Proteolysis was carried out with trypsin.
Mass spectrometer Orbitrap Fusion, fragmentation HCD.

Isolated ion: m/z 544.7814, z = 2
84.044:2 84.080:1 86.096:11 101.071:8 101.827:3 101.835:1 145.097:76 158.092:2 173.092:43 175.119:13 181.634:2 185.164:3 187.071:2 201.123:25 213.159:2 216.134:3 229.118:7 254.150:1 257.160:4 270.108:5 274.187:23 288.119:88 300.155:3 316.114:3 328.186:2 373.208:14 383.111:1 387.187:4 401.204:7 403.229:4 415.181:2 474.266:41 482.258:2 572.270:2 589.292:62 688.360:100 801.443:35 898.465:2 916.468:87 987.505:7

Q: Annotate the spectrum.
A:
ion	m/z
y1	175.119
y4	474.266
y5	589.292
y6	688.360
y7	801.443
b3	288.119
b4	401.204
y1-NH3	158.092
y5-NH3	572.270
b3-H2O	270.108
b5-H2O	482.258
a2	173.092
a4	373.208
internal LV-CO	185.164
internal SL	201.123
internal LV	213.159
internal EIG	300.155
internal LVD	328.186
internal DEIG	415.181
Imm-E-H2O	84.044
Imm-L/I	86.096

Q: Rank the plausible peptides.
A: EASLVDEIGR
Confidence: 0.99

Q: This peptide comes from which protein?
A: TF-B3 domain-containing protein (AN1_LOCUS27034, A0A654GES8), residues 40 to 49 (not unique: other genes encoding it, 1).